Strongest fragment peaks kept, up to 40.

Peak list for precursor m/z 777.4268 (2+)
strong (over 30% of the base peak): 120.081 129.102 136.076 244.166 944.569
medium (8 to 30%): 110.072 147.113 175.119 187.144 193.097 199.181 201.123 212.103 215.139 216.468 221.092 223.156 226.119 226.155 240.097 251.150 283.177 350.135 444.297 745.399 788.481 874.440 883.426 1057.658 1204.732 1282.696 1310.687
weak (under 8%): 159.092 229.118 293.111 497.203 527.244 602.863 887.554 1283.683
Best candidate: GYEFLGVAFRGLPK
Reliability: very high, 99%
PTMs: none
Elemental formula: C75H112N18O18
Calculated monoisotopic mass: 1552.8402 Da
Mass error: -0.7 ppm
Matched intensity: 69%
Backbone bonds with an ion: 8 of 13
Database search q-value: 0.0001
Source protein: F-box/SPRY domain-containing protein 1 (Fbxo45, Q8K3B1)
Species: Mus musculus
Peak identities: 147.113 = y1; 244.166 = y2; 788.481 = y7; 887.554 = y8; 944.569 = y9; 1057.658 = y10; 1204.732 = y11; 602.863 = y11++; 221.092 = b2; 350.135 = b3; 497.203 = b4; 1310.687 = b12; 129.102 = y1-H2O; 226.155 = y2-H2O; 193.097 = a2; 1282.696 = a12; 293.111 = int(YE); 120.081 = immonium F; 136.076 = immonium Y

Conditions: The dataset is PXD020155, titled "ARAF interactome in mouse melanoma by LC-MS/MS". The sample comes from Mus musculus. Experimental condition: strain: NRAS-mutated mouse melanoma cells; material: cultured melanoma cells; medium: HAM F-12 with 10% fetal bovine serum; extract: anti-ARAF immunoprecipitation, on-bead tryptic digest. Enzyme: trypsin. Fragmentation: HCD; instrument: Q Exactive HF-X.